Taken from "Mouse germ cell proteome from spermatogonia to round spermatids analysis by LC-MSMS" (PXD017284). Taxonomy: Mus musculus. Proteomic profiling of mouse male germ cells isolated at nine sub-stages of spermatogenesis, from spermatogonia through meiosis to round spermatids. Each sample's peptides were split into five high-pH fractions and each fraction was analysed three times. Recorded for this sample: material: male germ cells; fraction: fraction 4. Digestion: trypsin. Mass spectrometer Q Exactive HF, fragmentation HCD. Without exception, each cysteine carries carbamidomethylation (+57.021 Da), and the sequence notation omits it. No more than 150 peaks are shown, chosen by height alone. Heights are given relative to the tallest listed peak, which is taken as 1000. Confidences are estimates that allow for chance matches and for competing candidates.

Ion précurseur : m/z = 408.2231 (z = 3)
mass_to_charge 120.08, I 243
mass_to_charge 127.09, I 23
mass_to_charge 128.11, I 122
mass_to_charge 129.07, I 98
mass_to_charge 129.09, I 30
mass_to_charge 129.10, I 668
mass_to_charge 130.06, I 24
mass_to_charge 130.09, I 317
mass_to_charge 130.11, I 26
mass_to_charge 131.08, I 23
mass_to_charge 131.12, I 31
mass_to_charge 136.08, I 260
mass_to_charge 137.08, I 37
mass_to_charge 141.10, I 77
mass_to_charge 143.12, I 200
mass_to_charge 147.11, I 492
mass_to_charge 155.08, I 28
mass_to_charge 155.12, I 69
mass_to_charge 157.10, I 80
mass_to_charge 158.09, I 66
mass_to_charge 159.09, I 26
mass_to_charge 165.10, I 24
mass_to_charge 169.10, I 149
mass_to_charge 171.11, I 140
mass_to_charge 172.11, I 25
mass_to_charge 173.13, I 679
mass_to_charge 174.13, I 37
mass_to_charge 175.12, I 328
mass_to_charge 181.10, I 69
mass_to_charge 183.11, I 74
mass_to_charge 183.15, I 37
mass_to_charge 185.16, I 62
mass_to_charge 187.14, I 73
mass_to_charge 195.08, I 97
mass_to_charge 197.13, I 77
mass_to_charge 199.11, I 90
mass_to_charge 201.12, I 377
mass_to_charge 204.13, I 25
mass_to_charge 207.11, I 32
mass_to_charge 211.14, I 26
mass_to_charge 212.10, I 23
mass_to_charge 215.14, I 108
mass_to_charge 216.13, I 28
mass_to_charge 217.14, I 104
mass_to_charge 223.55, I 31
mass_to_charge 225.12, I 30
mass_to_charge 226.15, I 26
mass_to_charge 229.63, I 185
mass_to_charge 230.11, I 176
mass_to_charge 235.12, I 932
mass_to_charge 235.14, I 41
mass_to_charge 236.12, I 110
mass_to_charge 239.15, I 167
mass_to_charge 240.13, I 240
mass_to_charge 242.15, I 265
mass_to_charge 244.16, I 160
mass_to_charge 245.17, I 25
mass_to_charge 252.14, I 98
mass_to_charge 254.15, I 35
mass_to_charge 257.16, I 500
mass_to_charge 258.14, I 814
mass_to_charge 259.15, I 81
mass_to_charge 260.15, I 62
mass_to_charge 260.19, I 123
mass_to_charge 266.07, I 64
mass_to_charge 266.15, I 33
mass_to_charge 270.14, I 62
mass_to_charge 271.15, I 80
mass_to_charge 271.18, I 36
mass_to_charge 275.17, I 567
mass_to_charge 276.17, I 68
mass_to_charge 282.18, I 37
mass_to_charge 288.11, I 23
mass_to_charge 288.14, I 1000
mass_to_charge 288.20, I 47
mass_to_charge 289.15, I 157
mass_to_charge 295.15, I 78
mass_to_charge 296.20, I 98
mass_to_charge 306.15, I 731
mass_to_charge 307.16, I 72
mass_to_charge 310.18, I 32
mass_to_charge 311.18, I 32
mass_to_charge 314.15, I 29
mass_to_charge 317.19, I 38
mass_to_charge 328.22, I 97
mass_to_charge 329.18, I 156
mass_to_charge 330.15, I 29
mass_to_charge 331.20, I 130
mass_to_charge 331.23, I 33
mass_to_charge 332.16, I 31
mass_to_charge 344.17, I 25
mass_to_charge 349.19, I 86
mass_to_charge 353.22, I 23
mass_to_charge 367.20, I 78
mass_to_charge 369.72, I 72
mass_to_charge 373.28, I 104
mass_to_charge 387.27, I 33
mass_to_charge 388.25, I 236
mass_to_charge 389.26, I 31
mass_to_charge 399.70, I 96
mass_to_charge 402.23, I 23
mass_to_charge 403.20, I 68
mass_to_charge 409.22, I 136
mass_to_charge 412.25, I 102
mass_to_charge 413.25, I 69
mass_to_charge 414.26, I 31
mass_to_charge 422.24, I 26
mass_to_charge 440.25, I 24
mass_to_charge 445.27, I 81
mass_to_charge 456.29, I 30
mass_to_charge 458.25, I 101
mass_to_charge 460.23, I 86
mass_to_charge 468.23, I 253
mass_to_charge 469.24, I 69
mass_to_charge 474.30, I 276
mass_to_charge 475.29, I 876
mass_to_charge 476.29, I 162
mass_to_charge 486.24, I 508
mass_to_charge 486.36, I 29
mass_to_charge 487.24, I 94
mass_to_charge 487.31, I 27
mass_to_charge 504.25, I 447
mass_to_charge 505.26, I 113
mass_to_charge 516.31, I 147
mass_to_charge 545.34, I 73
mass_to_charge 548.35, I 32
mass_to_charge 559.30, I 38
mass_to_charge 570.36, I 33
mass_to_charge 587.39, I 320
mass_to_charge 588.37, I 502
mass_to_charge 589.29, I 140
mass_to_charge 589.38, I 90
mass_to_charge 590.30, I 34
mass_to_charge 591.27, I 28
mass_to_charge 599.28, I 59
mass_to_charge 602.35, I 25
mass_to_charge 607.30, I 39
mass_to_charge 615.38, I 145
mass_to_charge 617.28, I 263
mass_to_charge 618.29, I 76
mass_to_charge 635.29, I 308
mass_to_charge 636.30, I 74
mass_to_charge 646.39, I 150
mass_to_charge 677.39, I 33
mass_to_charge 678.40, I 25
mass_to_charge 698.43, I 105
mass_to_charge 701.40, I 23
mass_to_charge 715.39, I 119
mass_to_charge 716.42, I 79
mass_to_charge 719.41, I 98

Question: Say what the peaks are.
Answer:
- y_1 +K, 147.11
- y_2 +Q, 275.17
- y_3 +I, 388.25
- y_4 +S, 475.29
- y_5 +L, 588.37
- y_6 +M, 719.41
- b_2 +HP, 235.12
- b_3 +A, 306.15
- b_4 +P, 403.20
- b_5 +T, 504.25
- b_6 +M, 635.29
- y_1-H2O, 129.10
- y_1-NH3, 130.09
- y_2-H2O, 257.16
- y_2-NH3, 258.14
- y_5-H2O, 570.36
- y_6-H2O, 701.40
- b_3-H2O, 288.14
- b_5-H2O, 486.24
- b_6-H2O, 617.28
- a_6, 607.30
- internal-PA-CO, 141.10
- internal-PA, 169.10
- internal-PT-CO, 171.11
- internal-LS-CO, 173.13
- internal-PT-H2O, 181.10
- internal-LS-H2O, 183.11
- internal-PT, 199.11
- internal-LS, 201.12
- internal-IQ, 242.15
- internal-PAP, 266.15
- internal-APT, 270.14
- internal-MLS-H2O, 314.15
- internal-SIQ, 329.18
- internal-PTM, 330.15
- internal-MLS, 332.16
- internal-PAPT, 367.20
- y_1-H2O iso1, 130.11
- internal-PT-CO iso1, 172.11
- internal-LS-CO iso1, 174.13
- b_2 iso1, 236.12
- y_2-NH3 iso1, 259.15
- y_2 iso1, 276.17
- b_3-H2O iso1, 289.15
- b_3 iso1, 307.16
- y_3 iso1, 389.26
- y_4 iso1, 476.29
- b_5-H2O iso1, 487.24
- b_5 iso1, 505.26
- y_5 iso1, 589.38
- b_6-H2O iso1, 618.29
- b_6 iso1, 636.30

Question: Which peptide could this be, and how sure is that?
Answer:
- HPAPTMLSIQK (99%)

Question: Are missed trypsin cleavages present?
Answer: None.